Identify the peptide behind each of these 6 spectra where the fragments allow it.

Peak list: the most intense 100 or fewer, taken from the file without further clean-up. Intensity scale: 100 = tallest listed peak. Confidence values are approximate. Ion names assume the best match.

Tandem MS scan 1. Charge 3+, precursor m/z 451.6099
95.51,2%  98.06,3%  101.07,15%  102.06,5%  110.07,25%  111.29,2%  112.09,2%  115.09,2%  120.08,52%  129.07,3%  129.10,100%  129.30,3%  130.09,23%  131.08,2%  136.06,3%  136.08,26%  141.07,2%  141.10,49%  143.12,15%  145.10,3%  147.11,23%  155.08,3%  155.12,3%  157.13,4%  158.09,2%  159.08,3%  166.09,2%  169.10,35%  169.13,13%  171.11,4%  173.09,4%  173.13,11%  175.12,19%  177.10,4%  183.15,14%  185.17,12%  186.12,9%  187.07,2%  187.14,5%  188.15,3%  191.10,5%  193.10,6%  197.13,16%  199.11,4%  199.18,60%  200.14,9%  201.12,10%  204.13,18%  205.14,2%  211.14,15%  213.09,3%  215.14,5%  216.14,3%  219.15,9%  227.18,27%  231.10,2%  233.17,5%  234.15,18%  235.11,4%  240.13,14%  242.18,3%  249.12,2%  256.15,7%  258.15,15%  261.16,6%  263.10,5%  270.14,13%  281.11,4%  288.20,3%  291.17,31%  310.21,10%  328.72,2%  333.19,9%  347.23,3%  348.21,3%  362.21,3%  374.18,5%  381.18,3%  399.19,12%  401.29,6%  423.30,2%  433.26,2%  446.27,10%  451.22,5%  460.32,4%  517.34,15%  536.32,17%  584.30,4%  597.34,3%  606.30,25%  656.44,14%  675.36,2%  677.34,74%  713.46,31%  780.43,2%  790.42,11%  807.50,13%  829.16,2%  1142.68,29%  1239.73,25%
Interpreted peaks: 129.10 (y1-H2O+), 1142.68 (y10+), 1239.73 (y11+), 130.09 (y1-NH3+), 147.11 (y1+), 234.15 (y2+), 536.32 (y9++), 211.14 (b2+), 656.44 (y6+), 183.15 (a2+), 102.06 (imm. E), 460.32 (y4+), 347.23 (y3+), 216.14 (y2-H2O+), 328.72 (y6++)
What it could be:
1) LPATEK(cam)PVLLSK: 0.40
2) LPATE(cam)KPVLLSK: 0.35
Same sequence; the site is what is uncertain.

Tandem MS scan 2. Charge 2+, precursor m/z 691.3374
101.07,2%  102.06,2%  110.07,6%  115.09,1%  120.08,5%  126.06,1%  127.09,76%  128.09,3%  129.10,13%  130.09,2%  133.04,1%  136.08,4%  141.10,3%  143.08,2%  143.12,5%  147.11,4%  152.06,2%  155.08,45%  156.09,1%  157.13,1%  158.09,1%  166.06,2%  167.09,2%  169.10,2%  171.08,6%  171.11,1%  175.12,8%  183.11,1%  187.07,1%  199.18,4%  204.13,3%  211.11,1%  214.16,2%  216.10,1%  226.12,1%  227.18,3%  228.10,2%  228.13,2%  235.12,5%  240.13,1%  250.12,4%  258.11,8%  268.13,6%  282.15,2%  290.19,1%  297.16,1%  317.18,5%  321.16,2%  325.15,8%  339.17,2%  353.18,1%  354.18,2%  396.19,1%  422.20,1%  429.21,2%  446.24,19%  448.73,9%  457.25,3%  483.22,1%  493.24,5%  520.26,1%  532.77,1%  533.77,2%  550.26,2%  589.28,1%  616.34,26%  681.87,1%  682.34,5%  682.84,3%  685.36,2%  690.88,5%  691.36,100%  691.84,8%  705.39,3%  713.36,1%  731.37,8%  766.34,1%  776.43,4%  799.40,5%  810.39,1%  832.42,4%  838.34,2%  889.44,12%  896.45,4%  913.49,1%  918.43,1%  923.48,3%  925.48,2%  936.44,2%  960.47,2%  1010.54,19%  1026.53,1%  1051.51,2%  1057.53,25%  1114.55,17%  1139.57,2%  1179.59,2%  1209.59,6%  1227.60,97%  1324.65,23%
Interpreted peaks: none
What it could be: no peptide assigned

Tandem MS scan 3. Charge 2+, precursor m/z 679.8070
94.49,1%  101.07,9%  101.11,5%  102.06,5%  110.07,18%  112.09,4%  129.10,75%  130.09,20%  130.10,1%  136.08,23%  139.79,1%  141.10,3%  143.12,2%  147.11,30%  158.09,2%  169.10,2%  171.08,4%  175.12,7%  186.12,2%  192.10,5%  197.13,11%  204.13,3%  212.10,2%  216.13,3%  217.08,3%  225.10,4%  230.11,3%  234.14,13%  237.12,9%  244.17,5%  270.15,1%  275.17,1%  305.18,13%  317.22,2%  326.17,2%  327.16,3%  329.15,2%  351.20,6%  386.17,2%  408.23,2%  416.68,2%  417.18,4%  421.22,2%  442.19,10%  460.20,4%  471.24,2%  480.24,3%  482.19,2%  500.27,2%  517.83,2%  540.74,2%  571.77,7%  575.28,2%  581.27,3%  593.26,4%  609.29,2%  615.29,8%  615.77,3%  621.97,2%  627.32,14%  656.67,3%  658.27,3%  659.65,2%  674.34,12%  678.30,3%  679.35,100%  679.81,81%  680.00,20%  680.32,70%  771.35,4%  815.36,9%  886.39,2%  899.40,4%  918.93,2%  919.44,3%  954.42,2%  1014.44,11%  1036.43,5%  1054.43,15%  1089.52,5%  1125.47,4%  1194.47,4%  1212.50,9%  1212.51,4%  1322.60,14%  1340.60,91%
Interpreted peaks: 679.81 (precursor++), 129.10 (y1-H2O+), 147.11 (y1+), 130.09 (y1-NH3+), 1054.43 (b9+), 234.14 (y2+), 305.18 (y3+), 1014.44 (y9+), 442.19 (y4+), 101.07 (imm. Q), 1212.50 (b11+), 615.29 (y11++), 571.77 (y10++), 101.11 (imm. K), 1036.43 (b9-H2O+), 102.06 (a1+), 1194.47 (b11-H2O+), 771.35 (y7+), 460.20 (b4+), 1125.47 (b10+), 899.40 (y8+), 658.27 (y6+), 216.13 (y2-H2O+), 327.16 (b3-H2O+), 217.08 (b2+)
What it could be:
1) ESKDQLSEDASK + a sodium ion in place of a proton (+21.982 Da) (site open): 0.90

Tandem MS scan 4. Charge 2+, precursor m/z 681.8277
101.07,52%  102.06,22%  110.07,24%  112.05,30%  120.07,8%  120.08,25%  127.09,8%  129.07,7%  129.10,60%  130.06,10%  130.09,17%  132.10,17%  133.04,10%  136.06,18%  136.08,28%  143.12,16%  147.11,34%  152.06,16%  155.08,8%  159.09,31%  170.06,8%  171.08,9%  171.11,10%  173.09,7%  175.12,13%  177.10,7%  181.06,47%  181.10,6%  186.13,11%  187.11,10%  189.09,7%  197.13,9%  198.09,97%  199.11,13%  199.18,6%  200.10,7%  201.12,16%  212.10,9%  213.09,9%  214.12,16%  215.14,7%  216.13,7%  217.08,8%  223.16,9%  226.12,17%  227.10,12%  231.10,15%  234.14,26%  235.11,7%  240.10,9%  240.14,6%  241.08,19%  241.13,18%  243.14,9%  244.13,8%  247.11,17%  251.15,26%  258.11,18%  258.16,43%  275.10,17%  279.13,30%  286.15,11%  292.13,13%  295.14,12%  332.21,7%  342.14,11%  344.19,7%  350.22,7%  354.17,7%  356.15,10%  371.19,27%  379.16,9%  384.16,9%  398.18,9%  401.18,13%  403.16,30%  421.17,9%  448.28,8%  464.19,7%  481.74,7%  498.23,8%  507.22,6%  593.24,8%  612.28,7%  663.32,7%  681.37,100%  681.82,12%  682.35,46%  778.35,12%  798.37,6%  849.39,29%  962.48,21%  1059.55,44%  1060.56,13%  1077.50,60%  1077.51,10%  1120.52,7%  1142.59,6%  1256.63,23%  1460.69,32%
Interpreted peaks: 1077.50 (y8+), 258.16 (a2+), 159.09 (imm. W), 849.39 (y6+), 102.06 (imm. E), 962.48 (y7+), 401.18 (b3+), 175.12 (y1+), 778.35 (y5+), 286.15 (b2+), 133.04 (imm. C(cam)), 593.24 (y4+), 464.19 (y3+), 481.74 (y7++)
What it could be:
1) WVDIAK(cam)EC(cam)ER: 0.70

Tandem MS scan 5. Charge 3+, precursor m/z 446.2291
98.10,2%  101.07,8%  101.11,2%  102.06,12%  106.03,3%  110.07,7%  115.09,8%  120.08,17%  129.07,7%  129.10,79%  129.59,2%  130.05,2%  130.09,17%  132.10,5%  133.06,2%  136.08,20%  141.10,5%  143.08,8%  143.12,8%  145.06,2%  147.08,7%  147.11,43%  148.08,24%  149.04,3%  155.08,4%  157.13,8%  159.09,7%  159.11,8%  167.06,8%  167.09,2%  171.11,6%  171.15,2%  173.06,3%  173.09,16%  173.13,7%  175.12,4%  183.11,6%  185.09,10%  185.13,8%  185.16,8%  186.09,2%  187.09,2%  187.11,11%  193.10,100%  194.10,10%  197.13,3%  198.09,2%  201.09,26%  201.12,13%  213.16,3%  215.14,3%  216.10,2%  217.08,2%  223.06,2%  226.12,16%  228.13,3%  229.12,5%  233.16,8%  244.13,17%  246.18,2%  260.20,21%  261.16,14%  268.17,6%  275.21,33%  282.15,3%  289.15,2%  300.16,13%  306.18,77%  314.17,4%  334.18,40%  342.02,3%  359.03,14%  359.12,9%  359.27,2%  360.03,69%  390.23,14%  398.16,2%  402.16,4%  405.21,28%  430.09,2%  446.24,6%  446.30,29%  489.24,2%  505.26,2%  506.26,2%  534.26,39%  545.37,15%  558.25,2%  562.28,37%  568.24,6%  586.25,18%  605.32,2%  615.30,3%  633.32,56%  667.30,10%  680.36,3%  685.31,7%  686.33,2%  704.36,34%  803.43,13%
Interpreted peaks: 193.10 (a1+), 129.10 (y1-H2O+), 306.18 (a2+), 633.32 (b5+), 147.11 (y1+), 334.18 (b2+), 534.26 (b4+), 562.28 (y5+), 704.36 (b6+), 275.21 (y2+), 405.21 (b3+), 201.09 (AE internal), 136.08 (imm. Y), 130.09 (y1-NH3+), 244.13 (y4-H2O++), 173.09 (AE-CO internal), 390.23 (y3+), 300.16 (AEV internal), 201.12 (EV-CO internal), 803.43 (y8+), 102.06 (imm. E), 187.11 (y3-NH3++), 194.10 (a1+ isotope), 359.12 (AGDD internal), 143.12 (VA-CO internal), 143.08 (AA internal), 157.13 (LA-CO internal), 115.09 (AA-CO internal), 185.13 (LA internal), 101.07 (AG-CO internal), 129.07 (AG internal), 171.11 (VA internal), 229.12 (EV internal), 314.17 (LAE internal), 173.06 (GD internal), 506.26 (a4+), 505.26 (y4+), 101.11 (imm. K), 145.06 (GD-CO internal), 129.59 (y2-NH3++)
What it could be:
1) (cam)-YLAEVAAGDDKK: 0.75

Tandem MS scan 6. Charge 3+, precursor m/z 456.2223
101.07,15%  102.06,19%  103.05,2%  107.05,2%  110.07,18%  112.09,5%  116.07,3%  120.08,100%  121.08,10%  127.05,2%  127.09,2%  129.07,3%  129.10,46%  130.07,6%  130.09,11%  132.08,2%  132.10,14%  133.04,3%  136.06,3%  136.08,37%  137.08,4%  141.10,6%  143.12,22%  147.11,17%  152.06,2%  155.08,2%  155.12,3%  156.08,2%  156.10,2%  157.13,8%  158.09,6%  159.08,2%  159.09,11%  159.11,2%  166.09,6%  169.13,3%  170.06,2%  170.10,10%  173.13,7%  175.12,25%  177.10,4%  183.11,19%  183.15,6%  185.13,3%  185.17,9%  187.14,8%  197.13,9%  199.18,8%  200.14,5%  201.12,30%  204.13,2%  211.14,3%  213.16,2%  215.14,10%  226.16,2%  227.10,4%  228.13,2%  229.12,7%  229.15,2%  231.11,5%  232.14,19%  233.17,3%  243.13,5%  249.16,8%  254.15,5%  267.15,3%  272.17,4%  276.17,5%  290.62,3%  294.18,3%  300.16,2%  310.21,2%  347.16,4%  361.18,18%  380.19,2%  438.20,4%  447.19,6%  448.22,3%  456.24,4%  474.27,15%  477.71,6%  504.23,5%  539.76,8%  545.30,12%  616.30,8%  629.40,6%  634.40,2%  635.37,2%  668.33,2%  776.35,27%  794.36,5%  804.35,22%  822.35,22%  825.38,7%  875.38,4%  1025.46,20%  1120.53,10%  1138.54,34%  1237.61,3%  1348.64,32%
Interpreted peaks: 1138.54 (y10+), 201.12 (a2+), 175.12 (y1+), 804.35 (b7-H2O+), 822.35 (b7+), 1025.46 (y9+), 232.14 (y2+), 102.06 (a1+), 361.18 (y3+), 474.27 (y4+), 545.30 (y5+), 1120.53 (y10-H2O+), 229.12 (b2+), 158.09 (y1-NH3+), 477.71 (y8++), 794.36 (a7+), 504.23 (y9-H2O++), 112.09 (imm. R-NH3), 875.38 (b8-H2O+), 1237.61 (y11+), 380.19 (y10+++), 300.16 (LEG internal)
What it could be:
1) EVLAELEALEGR plus a calcium ion in place of two protons (+37.947 Da), site not determined: 0.90

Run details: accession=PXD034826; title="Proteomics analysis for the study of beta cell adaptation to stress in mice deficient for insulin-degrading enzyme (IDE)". Sampled organism(s): Mus musculus. The study asks how deficiency of insulin-degrading enzyme (IDE) affects protein homeostasis and the unfolded protein response in pancreatic beta cells. Islets from three IDE knockout and three wild-type non-obese diabetic (NOD) mice were compared by label-free proteomics, each sample injected three times. Islets (~100 per mouse) lysed in RIPA, ethanol-precipitated, reduced/alkylated (TCEP/CAA), trypsin digested; nanoLC on 50 cm C18 column, 180 min gradient, Q Exactive Plus, top-10 data-dependent HCD, triplicate injections. Protease for the digest: trypsin. Peaks come from MaxQuant's processed lists, in which most multiply charged fragments are given as 1+.